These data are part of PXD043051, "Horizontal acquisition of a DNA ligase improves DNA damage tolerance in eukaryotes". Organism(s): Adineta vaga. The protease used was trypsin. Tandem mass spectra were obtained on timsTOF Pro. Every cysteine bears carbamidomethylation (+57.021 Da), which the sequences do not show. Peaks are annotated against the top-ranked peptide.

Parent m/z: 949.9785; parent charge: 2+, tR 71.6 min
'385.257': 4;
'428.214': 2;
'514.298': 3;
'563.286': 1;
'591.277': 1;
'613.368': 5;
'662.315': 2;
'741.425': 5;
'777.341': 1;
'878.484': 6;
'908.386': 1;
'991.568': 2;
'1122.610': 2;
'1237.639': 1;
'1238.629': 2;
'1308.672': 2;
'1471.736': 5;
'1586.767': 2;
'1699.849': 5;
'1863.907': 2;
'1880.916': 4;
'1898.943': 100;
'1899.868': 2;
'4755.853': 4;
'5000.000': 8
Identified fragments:
385.257 → y3
514.298 → y4
613.368 → y5
741.425 → y6
878.484 → y7
991.568 → y8
1122.610 → y9
1237.639 → y10
1308.672 → y11
1471.736 → y12
1586.767 → y13
1699.849 → y14
428.214 → b4
591.277 → b5
662.315 → b6
777.341 → b7
908.386 → b8
563.286 → a5
1898.943 → precursor
Top candidate: AQLDYADMLHQVEPLR (0.99)
Theoretical neutral mass: 1897.9356 Da; Error: +3.6 ppm; Order taken from the database: A1-Q2, P14-R16